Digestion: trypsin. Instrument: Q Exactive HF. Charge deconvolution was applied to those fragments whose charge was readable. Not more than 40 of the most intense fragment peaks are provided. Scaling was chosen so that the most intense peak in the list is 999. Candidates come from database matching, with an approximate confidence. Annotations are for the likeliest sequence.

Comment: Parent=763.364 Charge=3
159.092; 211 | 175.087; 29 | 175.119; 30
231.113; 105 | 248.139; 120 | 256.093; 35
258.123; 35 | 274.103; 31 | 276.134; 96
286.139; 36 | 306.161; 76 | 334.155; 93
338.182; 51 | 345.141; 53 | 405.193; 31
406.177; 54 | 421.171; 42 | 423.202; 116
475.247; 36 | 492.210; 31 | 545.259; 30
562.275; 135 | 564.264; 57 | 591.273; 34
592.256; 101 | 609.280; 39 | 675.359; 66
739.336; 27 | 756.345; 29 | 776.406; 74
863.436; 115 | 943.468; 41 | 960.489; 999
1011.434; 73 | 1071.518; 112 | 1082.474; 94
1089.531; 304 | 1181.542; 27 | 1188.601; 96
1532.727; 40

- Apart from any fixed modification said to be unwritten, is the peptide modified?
  No, there is none to report.

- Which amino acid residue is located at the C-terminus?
  R, that is, arginine.

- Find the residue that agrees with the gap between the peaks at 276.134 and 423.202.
  Gap 147.068: phenylalanine (F), residue mass 147.068.

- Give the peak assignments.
  * 175.119 = y1 +R
* 338.182 = y2 +Y
* 562.275 = y4 +SH
* 675.359 = y5 +L
* 776.406 = y6 +T
* 863.436 = y7 +S
* 960.489 = y8 +P
* 1089.531 = y9 +E
* 1188.601 = y10 +V
* 1532.727 = y14
* 276.134 = b2 +QF
* 423.202 = b3 +F
* 609.280 = b4 +W
* 756.345 = b5 +F
* 943.468 = y8-NH3
* 1071.518 = y9-H2O
* 258.123 = b2-H2O
* 405.193 = b3-H2O
* 406.177 = b3-NH3
* 591.273 = b4-H2O
* 592.256 = b4-NH3
* 1011.434 = b8-H2O
* 1082.474 = b9-H2O
* 1181.542 = b10-H2O
* 248.139 = a2
* 256.093 = int(GTD-H2O)
* 274.103 = int(GTD)
* 286.139 = int(DAV)
* 306.161 = int(FW-CO)
* 334.155 = int(FW)
* 345.141 = int(GTDA)
* 421.171 = int(FGTD)
* 159.092 = Imm-W

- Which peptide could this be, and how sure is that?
  QFFWFGTDAVEPSTLSHYR (99%)

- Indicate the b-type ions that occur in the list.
  b2, b3, b4 and b5.